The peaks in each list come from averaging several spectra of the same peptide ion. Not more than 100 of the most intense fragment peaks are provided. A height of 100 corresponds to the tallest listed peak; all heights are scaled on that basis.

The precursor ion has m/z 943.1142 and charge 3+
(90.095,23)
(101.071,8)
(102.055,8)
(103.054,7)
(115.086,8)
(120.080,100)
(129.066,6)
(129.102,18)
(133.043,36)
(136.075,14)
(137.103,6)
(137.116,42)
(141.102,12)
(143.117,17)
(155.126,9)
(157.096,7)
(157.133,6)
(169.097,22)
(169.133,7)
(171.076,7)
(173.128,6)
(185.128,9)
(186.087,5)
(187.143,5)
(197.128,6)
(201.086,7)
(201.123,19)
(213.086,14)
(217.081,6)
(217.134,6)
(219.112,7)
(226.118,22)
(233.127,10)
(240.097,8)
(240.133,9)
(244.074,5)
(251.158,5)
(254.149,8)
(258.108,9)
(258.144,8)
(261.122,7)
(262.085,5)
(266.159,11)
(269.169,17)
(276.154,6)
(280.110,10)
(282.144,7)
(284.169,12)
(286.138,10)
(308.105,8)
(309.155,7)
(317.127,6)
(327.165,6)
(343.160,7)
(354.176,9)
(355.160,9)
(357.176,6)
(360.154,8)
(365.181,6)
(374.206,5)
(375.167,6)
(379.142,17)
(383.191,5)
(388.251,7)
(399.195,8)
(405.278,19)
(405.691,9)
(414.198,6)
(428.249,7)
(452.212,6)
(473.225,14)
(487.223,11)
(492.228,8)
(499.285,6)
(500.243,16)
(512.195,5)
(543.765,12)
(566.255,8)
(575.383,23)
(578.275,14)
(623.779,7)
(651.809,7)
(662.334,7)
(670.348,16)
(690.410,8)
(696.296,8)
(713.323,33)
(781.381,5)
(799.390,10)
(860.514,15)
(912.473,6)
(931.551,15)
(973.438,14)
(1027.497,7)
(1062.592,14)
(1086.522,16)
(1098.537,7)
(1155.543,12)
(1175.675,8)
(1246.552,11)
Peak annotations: 137.116 [y1-H2O], 133.043 [immonium C(cam)], 129.102 [a2], 670.348 [y6], 500.243 [y4], 284.169 [y2], 266.159 [y2-H2O], 799.390 [y7], 155.126 [y1], 399.195 [y3], 101.071 [immonium Q], 102.055 [immonium E], 1098.537 [y10], 1027.497 [y9], 157.096 [b2], 912.473 [y8], 327.165 [y6-NH3²⁺], 317.127 [b3], 781.381 [y7-H2O]
Match: GVC(cam)TLEDLAEQGIDDLADIEGLTDEK(+8)
ID confidence: strong, 90%
Alternative assignments: -
Modifications: carbamidomethylation on C3 and a heavy SILAC label on K26
Theoretical neutral mass: 2826.3208 Da
Protein match: Transcription termination/antitermination protein NusA (nusA, P0AFF6)
Position in protein: 452-477

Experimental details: Taxon: Escherichia coli. Note that fragmentation was by HCD.